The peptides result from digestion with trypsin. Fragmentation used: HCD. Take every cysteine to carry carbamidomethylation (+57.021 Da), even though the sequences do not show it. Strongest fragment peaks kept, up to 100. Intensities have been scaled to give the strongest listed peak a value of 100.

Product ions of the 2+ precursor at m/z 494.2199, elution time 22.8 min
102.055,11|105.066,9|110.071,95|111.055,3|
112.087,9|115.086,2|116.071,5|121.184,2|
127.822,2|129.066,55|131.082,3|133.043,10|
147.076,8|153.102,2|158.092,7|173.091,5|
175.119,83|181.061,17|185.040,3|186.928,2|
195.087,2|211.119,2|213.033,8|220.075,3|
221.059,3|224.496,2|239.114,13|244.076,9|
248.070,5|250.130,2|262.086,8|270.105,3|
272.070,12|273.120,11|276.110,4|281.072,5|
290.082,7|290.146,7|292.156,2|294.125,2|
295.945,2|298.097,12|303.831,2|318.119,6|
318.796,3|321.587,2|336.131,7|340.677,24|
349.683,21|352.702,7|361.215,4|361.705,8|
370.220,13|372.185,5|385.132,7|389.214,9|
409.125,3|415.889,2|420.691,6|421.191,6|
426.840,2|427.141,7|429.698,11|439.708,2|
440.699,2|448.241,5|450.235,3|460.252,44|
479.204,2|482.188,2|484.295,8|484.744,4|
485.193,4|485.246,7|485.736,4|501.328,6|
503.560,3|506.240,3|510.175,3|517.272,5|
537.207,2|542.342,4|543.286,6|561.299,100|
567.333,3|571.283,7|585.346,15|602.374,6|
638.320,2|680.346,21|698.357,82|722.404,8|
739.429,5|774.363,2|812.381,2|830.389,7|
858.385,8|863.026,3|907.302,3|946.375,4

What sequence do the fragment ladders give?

The neutral mass is 986.425 Da for the 2+ precursor at m/z 494.2199.

In the y series, reading runs from the C-terminus and begins at water plus a proton (19.018):
y1 175.119: +156.101 = R
y2 290.146: +115.027 = D
y3 389.214: +99.068 = V
y4 460.252: +71.038 = A
y5 561.299: +101.047 = T
y6 698.357: +137.058 = H
y7 858.385: +160.028 = C(+57.02)
Whole peptide (MH+) minus the last y ion: 129.05 = perhaps E

Here is the b series, read from the N-terminus and starting from a proton (1.007):
b2 290.082: +289.075 = tentatively C(+57.02) + E, order unknown
b3 427.141: +137.059 = H

Sequence with mass gaps: (129.05 Da)CHTAVDR.

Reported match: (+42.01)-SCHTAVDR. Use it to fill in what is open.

Gap 129.05 -> (+42.01)-S (129.043)
Peptide mass: 986.424 Da (calculated).

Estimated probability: 99%
Fragment assignments: [(102.055, "a1"), (110.071, "immonium H"), (112.087, "immonium R-NH3"), (133.043, "immonium C(cam)"), (158.092, "y1-NH3"), (173.091, "int(TA)"), (175.119, "y1"), (211.119, "int(HT-CO)"), (239.114, "int(HT)"), (262.086, "a2"), (272.070, "b2-H2O"), (273.120, "y2-NH3"), (290.082, "b2"), (290.146, "y2"), (298.097, "int(CH)"), (340.677, "y6-H2O++"), (349.683, "y6++"), (372.185, "y3-NH3"), (389.214, "y3"), (409.125, "b3-H2O"), (420.691, "y7-H2O++"), (427.141, "b3"), (429.698, "y7++"), (460.252, "y4"), (510.175, "b4-H2O"), (543.286, "y5-H2O"), (561.299, "y5"), (680.346, "y6-H2O"), (698.357, "y6"), (858.385, "y7")]